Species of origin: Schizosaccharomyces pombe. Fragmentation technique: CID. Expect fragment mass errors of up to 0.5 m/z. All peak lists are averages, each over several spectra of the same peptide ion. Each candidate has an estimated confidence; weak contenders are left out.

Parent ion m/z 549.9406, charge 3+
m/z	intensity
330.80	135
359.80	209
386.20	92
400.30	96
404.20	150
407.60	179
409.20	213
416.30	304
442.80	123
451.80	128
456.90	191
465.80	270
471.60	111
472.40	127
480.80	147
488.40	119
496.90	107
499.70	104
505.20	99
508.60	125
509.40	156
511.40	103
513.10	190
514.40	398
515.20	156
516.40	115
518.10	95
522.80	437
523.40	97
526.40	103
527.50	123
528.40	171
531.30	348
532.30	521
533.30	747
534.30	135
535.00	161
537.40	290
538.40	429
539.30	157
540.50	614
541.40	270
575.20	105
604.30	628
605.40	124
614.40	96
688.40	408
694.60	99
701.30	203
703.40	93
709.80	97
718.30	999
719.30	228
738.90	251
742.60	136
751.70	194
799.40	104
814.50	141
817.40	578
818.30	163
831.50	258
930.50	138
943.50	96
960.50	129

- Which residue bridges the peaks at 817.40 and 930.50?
  The step is 113.10; leucine or isoleucine (L/I) has residue mass 113.08 and matches it.

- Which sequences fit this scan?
  TKEESIEINAEEGAK
Conf.: confident

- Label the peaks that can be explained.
  y4 (404.20), y5 (533.30), y6 (604.30), y7 (718.30), y7++ (359.80), y8 (831.50), y8++ (416.30), y9 (960.50), y9++ (480.80), y10++ (537.40), y13++ (709.80), b5 (575.20), b6 (688.40), b7 (817.40), b7++ (409.20), b8 (930.50), b8++ (465.80), b9++ (522.80), y4-H2O (386.20), b7-H2O (799.40), y5 isotope (534.30), y6 isotope (605.40), y7 isotope (719.30), b7 isotope (818.30)

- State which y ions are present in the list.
  y4, y5, y6, y7, y8, y9, y10 and y13.